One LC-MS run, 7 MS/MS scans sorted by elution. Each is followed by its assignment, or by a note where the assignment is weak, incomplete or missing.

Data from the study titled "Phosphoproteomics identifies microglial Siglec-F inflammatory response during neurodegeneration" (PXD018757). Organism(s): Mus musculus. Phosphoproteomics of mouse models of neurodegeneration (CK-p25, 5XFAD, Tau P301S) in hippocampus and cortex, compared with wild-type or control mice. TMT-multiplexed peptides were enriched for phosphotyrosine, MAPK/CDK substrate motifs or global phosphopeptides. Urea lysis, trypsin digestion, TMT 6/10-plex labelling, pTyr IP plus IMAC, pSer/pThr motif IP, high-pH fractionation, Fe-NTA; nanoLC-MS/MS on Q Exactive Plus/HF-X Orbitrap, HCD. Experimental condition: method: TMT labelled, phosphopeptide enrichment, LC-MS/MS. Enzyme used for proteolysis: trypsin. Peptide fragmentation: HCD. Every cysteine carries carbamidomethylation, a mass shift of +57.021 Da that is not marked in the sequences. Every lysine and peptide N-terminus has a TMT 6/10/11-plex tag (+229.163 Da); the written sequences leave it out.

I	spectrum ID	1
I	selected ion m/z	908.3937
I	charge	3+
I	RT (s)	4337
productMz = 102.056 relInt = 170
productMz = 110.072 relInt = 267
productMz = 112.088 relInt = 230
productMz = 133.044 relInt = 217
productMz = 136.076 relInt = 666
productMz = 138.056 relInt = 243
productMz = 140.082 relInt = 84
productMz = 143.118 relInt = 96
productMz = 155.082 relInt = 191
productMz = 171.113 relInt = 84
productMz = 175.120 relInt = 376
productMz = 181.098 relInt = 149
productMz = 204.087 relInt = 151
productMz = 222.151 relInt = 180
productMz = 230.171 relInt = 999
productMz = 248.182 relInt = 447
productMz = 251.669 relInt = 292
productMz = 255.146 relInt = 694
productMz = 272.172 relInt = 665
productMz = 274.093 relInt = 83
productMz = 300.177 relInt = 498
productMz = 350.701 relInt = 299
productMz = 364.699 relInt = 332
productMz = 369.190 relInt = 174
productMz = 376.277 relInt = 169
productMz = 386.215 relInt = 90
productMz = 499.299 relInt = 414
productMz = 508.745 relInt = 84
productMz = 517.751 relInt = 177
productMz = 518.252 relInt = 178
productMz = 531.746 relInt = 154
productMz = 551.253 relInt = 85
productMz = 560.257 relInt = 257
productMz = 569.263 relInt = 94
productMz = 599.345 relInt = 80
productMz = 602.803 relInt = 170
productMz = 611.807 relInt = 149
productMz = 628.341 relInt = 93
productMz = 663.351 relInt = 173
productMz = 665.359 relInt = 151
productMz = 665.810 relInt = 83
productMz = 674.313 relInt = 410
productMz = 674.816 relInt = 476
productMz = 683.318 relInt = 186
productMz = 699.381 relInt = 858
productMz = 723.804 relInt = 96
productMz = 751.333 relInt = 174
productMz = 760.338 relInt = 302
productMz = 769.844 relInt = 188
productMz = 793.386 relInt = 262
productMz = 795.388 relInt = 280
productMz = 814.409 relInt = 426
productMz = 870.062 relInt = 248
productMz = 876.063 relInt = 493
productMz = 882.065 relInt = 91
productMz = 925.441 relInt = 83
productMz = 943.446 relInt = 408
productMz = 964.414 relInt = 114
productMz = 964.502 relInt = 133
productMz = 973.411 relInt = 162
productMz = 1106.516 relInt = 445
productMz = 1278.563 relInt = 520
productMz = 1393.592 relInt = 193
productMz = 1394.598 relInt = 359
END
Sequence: GRSS[Phospho]ESSCGLDGDYEDAELNPR (75%); or GRS[Phospho]SESSCGLDGDYEDAELNPR (25%)
Protein: Breakpoint cluster region protein (Bcr, Q6PAJ1)
What each peak is (best match):
102.06 → E immonium
112.09 → R-NH3 immonium
133.04 → C(cam) immonium
136.08 → Y immonium
143.12 → GL-CO internal
171.11 → GL internal
175.12 → y1+
222.15 → b2++
230.17 → whole tag
255.15 → y2-NH3+
272.17 → y2+
300.18 → b4-H3PO4++
364.70 → b5-H3PO4++
369.19 → y3-NH3+
386.22 → y3+
499.30 → y4+
531.75 → b8-H3PO4++
560.26 → b9-H3PO4++
599.35 → b4-H3PO4+
628.34 → y5+
674.31 → b11-H3PO4++
674.82 → b11-H3PO4++ isotope
699.38 → y6+
760.34 → b13-H3PO4++
814.41 → y7+
925.44 → y8-H2O+
943.45 → y8+
1106.52 → y9+
1278.56 → y11+
1393.59 → y12+

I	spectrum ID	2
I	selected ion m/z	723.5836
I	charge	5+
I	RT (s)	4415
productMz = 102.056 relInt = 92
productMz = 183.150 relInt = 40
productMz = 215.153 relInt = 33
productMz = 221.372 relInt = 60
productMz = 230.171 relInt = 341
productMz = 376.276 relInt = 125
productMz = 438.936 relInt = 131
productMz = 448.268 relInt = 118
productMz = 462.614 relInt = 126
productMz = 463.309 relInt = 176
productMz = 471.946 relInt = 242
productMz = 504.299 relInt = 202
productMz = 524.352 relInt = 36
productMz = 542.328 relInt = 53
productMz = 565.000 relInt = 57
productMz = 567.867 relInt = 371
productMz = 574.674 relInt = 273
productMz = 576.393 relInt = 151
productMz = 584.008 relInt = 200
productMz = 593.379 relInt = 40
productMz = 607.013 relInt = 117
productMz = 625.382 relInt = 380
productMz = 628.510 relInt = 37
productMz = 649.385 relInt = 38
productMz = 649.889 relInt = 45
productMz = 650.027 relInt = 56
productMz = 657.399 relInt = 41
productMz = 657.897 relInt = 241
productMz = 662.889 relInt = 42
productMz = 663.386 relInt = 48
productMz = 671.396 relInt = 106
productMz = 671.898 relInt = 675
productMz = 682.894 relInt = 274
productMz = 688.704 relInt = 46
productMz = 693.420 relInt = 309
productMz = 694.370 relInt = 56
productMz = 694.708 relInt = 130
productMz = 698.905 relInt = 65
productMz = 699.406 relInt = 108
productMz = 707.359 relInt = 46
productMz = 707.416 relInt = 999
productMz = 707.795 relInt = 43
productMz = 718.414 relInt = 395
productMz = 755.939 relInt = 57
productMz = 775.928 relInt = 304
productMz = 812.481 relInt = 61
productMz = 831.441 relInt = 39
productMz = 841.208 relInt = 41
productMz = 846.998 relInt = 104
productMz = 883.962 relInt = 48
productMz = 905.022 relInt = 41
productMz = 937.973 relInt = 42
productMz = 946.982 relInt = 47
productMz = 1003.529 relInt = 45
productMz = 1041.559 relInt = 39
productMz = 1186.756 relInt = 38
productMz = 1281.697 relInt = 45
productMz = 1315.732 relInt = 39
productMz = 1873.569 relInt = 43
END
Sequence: KTARPNSEAPLS[Phospho]GSEDADDSNKLSK (95%)
Calculated monoisotopic mass: 3612.8808 Da
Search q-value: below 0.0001
Protein: Eukaryotic translation initiation factor 5B (Eif5b, Q05D44)
What each peak is:
102.06 → E immonium
230.17 → whole tag
376.28 → y1+
448.27 → b8+++
463.31 → y2+
471.95 → b9+++
504.30 → b10+++
524.35 → y5++
567.87 → y6++
576.39 → y3+
625.38 → y7++
662.89 → b8-H2O++
663.39 → b8-NH3++
671.90 → b8++
682.89 → y8++
698.91 → b9-NH3++
699.41 → b9-NH3++ isotope
707.42 → b9++
718.41 → y9++
755.94 → b10++
775.93 → y10++
812.48 → b11++
831.44 → y11-H2O++
847.00 → b12-H3PO4++
883.96 → y12++
946.98 → y14-H3PO4++
1003.53 → y15-H3PO4++

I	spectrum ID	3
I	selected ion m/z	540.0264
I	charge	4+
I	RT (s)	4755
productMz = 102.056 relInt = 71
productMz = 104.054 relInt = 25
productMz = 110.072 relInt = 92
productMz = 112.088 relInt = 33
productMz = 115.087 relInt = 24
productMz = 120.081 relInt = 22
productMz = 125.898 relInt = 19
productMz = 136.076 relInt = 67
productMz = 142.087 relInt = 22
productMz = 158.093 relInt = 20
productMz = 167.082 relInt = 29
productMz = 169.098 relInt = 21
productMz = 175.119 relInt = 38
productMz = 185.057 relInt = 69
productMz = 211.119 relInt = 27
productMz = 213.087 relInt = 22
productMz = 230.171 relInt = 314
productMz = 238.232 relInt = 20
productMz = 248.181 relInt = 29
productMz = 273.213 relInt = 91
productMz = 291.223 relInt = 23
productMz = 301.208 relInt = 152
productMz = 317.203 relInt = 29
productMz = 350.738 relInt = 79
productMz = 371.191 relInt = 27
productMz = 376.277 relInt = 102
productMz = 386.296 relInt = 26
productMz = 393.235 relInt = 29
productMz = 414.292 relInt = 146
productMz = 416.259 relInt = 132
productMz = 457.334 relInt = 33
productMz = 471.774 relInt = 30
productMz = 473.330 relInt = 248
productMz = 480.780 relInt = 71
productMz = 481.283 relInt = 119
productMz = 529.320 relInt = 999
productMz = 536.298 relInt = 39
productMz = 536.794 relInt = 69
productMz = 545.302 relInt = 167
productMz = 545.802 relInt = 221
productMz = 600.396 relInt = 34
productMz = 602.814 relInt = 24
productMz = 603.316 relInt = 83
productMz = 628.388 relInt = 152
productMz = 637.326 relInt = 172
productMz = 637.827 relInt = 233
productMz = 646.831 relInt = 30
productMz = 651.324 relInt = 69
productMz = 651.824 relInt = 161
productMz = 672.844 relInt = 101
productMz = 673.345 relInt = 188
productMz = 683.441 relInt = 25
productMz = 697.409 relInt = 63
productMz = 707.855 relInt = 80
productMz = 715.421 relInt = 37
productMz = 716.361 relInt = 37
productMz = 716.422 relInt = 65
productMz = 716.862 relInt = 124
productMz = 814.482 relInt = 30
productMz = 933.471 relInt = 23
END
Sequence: ALDVSAS[Phospho]DEEMARPK (99%)
Calculated monoisotopic mass: 2156.0590 Da
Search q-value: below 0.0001
Protein: Acylamino-acid-releasing enzyme (Apeh, Q8R146)
What each peak is:
102.06 → E immonium
104.05 → M immonium
112.09 → R-NH3 immonium
230.17 → whole tag
273.21 → a1+
301.21 → b1+
350.74 → y4++
376.28 → y1+
386.30 → a2+
414.29 → b2+
416.26 → y5++
471.77 → y6-H2O++
473.33 → y2+
480.78 → y6++
529.32 → b3+
536.30 → y7-H2O++
545.30 → y7++
545.80 → y7++ isotope
600.40 → a4+
602.81 → y8++
628.39 → b4+
637.33 → y9-H3PO4++
637.83 → y9-H3PO4++ isotope
672.84 → y10-H3PO4++
683.44 → y4-NH3+
697.41 → b5-H2O+
715.42 → b5+
716.36 → y11-H3PO4++
814.48 → y5-NH3+

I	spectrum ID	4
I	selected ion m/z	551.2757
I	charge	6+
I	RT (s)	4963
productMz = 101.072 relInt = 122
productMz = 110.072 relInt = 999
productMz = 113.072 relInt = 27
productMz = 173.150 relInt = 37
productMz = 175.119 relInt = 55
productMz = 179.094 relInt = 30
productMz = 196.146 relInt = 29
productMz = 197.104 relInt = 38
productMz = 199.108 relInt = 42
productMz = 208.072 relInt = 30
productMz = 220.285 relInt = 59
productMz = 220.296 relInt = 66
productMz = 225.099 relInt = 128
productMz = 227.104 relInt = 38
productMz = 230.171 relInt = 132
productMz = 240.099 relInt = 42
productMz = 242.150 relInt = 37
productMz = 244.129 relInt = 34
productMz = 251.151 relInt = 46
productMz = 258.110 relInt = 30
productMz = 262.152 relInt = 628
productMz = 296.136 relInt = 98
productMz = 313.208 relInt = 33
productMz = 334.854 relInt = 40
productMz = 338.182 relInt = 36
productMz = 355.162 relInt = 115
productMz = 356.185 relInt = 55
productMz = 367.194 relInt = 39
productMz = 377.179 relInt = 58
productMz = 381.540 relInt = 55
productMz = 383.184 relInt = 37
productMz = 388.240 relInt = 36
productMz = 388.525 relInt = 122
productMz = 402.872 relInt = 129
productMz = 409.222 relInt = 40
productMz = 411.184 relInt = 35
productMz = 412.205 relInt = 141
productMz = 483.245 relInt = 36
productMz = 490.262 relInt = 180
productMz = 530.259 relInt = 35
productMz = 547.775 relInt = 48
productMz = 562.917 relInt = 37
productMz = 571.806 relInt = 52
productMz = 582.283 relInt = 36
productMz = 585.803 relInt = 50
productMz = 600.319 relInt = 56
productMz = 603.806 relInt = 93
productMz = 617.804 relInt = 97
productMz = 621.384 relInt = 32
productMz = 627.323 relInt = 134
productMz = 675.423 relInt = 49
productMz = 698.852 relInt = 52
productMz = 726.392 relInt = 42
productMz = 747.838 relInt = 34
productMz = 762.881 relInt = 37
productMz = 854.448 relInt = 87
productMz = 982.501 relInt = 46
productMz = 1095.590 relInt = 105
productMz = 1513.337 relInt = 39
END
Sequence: GTM[Oxidation]EHRHS[Phospho]APEQLLASHLQQVHLDSR (95%)
Calculated monoisotopic mass: 3301.5978 Da
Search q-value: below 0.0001
Protein: Protein Shroom4 (Shroom4, Q1W617)
What each peak is:
101.07 → Q immonium
110.07 → H immonium
175.12 → y1+
197.10 → SH-CO internal
199.11 → PE-CO internal
225.10 → SH internal
227.10 → PE internal
230.17 → whole tag
240.10 → EQ-H2O internal
242.15 → QL internal
251.15 → HL internal
258.11 → EQ internal
262.15 → y2+
296.14 → ASH internal
338.18 → SHL internal
355.16 → PEQ internal
377.18 → y3+
388.24 → b2+
409.22 → LASH internal
483.25 → y8-NH3++
490.26 → y4+
547.78 → b7++
562.92 → b12+++
582.28 → b8-H3PO4++
600.32 → b4-CH4SO+
617.80 → b9-H3PO4++
627.32 → y5+
726.39 → y6+
854.45 → y7+
982.50 → y8+
1095.59 → y9+

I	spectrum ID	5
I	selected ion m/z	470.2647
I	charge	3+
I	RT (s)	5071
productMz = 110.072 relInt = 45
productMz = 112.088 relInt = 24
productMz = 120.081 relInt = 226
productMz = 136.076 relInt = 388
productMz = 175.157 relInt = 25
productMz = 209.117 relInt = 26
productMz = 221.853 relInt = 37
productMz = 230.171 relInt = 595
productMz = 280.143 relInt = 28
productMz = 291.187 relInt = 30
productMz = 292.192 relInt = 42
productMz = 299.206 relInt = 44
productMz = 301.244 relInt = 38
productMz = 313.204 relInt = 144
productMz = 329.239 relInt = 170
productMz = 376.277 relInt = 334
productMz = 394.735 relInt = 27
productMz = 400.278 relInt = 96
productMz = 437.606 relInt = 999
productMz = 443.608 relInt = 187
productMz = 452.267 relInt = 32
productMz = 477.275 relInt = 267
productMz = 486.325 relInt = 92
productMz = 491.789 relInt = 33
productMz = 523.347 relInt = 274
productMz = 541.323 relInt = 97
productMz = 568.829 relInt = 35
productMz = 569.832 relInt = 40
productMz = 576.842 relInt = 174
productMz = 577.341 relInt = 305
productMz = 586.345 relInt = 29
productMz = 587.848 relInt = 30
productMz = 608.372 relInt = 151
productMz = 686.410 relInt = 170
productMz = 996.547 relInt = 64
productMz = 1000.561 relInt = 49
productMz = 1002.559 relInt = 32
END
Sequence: VAS[Phospho]RYFK (99%)
Calculated monoisotopic mass: 1407.7681 Da
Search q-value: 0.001
What each peak is:
112.09 → R-NH3 immonium
120.08 → F immonium
136.08 → Y immonium
230.17 → whole tag
301.24 → a1+
313.20 → b4-H3PO4++
329.24 → b1+
376.28 → y1+
394.74 → b5-H3PO4++
400.28 → b2+
437.61 → parent-H3PO4+++
491.79 → y6-H3PO4++
523.35 → y2+
686.41 → y3+

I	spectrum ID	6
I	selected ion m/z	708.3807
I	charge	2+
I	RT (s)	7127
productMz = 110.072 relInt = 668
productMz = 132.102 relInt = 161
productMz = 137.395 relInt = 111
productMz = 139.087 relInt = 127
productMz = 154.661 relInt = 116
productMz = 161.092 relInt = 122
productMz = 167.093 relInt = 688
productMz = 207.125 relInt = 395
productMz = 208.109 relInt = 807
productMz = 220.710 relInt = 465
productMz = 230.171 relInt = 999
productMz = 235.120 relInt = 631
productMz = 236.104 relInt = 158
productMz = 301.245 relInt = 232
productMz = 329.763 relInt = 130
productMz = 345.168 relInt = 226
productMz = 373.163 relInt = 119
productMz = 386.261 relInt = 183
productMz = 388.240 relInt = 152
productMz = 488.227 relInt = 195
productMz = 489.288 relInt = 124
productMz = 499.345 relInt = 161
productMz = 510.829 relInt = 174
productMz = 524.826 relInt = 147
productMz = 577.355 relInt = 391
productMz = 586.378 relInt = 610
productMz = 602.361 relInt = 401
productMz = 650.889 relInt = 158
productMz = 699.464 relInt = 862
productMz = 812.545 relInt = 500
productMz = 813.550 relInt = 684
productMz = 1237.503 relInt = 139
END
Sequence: VGISLLSS[Phospho]PHP (95%)
Calculated monoisotopic mass: 1414.7424 Da
Protein: Transmembrane protein 14C (Tmem14c, Q9CQN6)
What each peak is:
110.07 → H immonium
230.17 → whole tag
235.12 → y2-H2O+
301.25 → a1+
386.26 → b2+
499.35 → b3+
586.38 → b4+
699.46 → b5+
812.55 → b6+

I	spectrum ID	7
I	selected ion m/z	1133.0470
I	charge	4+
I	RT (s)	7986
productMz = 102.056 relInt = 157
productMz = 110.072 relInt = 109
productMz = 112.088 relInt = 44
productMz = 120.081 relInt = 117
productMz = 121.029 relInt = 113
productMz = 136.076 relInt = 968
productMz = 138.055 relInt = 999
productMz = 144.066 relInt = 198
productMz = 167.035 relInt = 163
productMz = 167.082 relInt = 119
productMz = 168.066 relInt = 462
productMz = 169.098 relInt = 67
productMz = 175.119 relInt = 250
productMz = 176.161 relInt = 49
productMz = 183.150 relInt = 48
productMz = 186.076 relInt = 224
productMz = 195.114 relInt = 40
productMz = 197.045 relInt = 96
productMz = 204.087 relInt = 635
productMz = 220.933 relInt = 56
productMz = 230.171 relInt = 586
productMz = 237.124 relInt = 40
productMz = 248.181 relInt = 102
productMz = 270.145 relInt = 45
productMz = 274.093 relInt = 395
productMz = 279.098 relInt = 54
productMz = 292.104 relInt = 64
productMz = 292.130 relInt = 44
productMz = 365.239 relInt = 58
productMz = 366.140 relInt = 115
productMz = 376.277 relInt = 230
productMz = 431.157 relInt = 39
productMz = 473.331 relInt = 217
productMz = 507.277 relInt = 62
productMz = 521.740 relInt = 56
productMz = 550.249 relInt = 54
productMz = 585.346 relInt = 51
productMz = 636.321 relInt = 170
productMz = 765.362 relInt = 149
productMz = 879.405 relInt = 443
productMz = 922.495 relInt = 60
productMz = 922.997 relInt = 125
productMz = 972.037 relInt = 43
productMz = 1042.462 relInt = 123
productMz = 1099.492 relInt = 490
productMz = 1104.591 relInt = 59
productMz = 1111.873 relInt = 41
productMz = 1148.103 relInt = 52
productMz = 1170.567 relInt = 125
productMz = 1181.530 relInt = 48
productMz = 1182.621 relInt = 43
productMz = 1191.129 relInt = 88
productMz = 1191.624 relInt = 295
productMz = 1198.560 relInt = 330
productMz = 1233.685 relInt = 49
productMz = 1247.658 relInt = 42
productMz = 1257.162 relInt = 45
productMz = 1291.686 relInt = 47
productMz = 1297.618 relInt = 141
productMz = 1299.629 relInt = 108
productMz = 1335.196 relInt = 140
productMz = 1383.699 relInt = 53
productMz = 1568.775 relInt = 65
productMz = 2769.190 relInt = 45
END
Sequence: YNEENYGVVSTYDSSLSSYTVPLERDNS[Phospho]EEFLKR (90%)
Calculated monoisotopic mass: 4528.1365 Da
Protein: Ataxin-2 (Atxn2, O70305)
What each peak is:
102.06 → E immonium
112.09 → R-NH3 immonium
120.08 → F immonium
136.08 → Y immonium
175.12 → y1+
230.17 → whole tag
365.24 → a1+
507.28 → b2+
636.32 → b3+
765.36 → b4+
879.41 → b5+
922.50 → y13-H3PO4++
923.00 → y13-H3PO4++ isotope
972.04 → y14-H3PO4++
1042.46 → b6+
1099.49 → b7+
1170.57 → a8+
1181.53 → b8-NH3+
1191.13 → y18-H3PO4++
1198.56 → b8+
1233.69 → y8-H3PO4+
1247.66 → y19-H3PO4++
1297.62 → b9+